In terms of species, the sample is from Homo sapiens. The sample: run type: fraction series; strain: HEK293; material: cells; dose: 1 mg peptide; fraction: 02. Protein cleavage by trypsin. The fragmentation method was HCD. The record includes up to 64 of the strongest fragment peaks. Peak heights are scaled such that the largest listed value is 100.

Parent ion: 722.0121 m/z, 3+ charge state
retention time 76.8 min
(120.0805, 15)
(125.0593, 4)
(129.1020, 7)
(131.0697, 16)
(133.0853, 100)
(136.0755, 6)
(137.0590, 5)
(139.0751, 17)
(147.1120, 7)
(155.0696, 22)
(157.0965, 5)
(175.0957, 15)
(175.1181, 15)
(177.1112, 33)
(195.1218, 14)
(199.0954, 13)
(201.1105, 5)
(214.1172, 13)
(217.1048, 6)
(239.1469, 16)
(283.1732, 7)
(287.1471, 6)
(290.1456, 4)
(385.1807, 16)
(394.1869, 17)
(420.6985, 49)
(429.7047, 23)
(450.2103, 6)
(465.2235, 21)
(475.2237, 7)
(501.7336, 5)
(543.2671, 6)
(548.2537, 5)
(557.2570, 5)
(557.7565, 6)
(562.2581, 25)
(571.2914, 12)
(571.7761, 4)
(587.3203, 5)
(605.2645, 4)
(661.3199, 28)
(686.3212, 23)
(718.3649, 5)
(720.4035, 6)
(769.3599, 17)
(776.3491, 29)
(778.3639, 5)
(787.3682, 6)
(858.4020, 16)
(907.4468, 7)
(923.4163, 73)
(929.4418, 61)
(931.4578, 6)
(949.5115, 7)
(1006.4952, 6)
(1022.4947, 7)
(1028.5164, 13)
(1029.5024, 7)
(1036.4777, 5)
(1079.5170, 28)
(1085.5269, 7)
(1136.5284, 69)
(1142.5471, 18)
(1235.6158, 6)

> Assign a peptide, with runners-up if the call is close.
[Carbamyl]-RGTGGVDTAAVGGVFDVSNADR - very strong, 99%

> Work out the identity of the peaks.
y1 (175.1181), y2 (290.1456), y4 (475.2237), y5 (562.2581), y6 (661.3199), y7 (776.3491), y8 (923.4163), y9 (1022.4947), y10 (1079.5170), y11 (1136.5284), b6 (571.2914), b7 (686.3212), b8 (787.3682), b8(2+) (394.1869), b9 (858.4020), b9(2+) (429.7047), b10 (929.4418), b10(2+) (465.2235), b11 (1028.5164), b12 (1085.5269), b12(2+) (543.2671), b13 (1142.5471), b13(2+) (571.7761), b8-H2O (769.3599), b8-H2O(2+) (385.1807), b9-H2O(2+) (420.6985), int. GV-CO (129.1020), int. GV (157.0965), int. GGV (214.1172), immonium F (120.0805)